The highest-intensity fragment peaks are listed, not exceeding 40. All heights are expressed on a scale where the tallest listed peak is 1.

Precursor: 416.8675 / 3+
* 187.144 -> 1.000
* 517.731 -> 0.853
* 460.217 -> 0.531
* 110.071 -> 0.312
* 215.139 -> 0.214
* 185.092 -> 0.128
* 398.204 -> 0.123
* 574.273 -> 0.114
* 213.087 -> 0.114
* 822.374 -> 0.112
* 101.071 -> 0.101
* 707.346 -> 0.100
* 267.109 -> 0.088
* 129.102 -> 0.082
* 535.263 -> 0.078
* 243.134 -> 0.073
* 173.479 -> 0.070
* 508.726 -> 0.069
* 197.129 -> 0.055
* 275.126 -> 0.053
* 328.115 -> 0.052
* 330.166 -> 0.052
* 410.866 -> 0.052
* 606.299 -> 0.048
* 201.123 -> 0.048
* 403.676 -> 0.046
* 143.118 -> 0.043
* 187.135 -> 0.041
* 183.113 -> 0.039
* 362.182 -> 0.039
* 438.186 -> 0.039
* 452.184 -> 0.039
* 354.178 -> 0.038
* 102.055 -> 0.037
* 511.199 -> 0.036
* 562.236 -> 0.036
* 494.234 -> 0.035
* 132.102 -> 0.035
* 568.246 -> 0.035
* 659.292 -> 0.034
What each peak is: [(102.055, "imm E"), (110.071, "imm H"), (132.102, "y1"), (185.092, "int. DP-CO"), (187.144, "a2"), (197.129, "b2-H2O"), (213.087, "int. DP"), (215.139, "b2"), (243.134, "y2-H2O"), (267.109, "int. HE"), (275.126, "int. HH"), (328.115, "int. DPD"), (330.166, "b3"), (354.178, "y6^2+"), (398.204, "y3"), (410.866, "parent-H2O^3+"), (460.217, "y8^2+"), (508.726, "y9-H2O^2+"), (517.731, "y9^2+"), (535.263, "y4"), (574.273, "y10^2+"), (606.299, "y5"), (659.292, "int. PDTAHH"), (707.346, "y6"), (822.374, "y7")]
Sequences that fit: {"TLDPDTAHHEL": "near certain"}
Molecular formula: C53H81N15O20
Calculated monoisotopic mass: 1247.5782 Da
Mass error: +2.0 ppm
Explained intensity: 86%
Cleavages seen: 9 of 10
Protein match: E3 ubiquitin-protein ligase TRIM38 (TRIM38, O00635)
Residues: 295-305
Taxon: Homo sapiens
Residues the ladder does not order: H9-E10

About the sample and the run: The sample is from Homo sapiens. Experimental condition: run type: fraction series; strain: SK-N-MC expressing HLA-A*02:01; material: cells; health: Ewing sarcoma; treatment: interferon gamma; dose: 100 IU/mL; time: 24 h; extract: HLA class I peptides (bb7.2 immunoprecipitation); fraction: 4. Take into account that no protease digestion was applied to these peptides. Acquisition details: instrument Orbitrap Fusion, fragmentation HCD.